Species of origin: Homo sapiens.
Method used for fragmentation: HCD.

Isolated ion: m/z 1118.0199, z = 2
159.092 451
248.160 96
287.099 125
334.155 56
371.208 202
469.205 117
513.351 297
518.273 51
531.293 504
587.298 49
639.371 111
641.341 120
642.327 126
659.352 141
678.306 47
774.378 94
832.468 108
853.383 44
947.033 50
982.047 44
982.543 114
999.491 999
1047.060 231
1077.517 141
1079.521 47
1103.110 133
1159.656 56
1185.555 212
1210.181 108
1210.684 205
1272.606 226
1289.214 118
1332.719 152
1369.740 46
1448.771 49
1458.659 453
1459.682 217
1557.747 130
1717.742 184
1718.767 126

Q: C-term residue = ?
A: K, lysine.

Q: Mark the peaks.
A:
248.160 y2
531.293 y4
659.352 y5
774.378 y6
999.491 y8
1185.555 y9
1272.606 y10
1458.659 y12
1557.747 y13
371.208 b3
518.273 b4
678.306 b5
641.341 y5-H2O
642.327 y5-NH3
334.155 int(WF)
469.205 int(PQDQ)
159.092 imm W

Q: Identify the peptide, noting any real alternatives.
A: ALWFC[+57.0215]VGESWPQDQPWTK 0.99

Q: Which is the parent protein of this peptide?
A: Interferon regulatory factor 3 (IRF3, Q14653), residues 343 to 360.

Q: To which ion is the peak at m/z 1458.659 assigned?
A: Assignment for m/z 1458.659: y12, i.e. the last 12 residues (GESWPQDQPWTK), charge 1+.

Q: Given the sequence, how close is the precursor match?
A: The theoretical value, m/z 1118.0200, yields a relative error of -0.1 ppm.